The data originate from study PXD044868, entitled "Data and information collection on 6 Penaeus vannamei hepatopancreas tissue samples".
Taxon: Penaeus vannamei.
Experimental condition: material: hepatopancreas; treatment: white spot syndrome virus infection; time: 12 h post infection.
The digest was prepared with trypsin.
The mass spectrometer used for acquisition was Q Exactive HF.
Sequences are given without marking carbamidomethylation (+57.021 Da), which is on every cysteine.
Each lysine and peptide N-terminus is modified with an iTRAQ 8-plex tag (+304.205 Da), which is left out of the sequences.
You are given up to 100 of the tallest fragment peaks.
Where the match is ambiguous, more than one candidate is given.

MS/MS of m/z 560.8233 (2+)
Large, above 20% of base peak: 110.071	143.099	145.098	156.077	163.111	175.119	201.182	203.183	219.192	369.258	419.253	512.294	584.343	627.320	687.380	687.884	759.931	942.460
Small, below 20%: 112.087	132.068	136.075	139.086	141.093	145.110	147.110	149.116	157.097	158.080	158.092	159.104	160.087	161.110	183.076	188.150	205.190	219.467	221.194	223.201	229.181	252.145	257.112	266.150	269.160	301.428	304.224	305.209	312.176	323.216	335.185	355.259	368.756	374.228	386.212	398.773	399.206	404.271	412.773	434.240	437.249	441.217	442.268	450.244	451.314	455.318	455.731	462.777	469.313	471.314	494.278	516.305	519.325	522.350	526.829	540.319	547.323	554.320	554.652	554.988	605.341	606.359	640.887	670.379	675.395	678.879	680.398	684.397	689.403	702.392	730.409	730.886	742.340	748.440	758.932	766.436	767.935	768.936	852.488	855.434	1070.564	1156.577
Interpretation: NPPAPALH (prob. 0.30)
Neutral mass: 1119.632 Da
Marked peaks: 110.071 [imm(H)] | 156.077 [y1] | 269.160 [y2] | 419.253 [b1] | 437.249 [y4] | 516.305 [b2] | 605.341 [y6] | 684.397 [b4] | 702.392 [y7] | 852.488 [b6]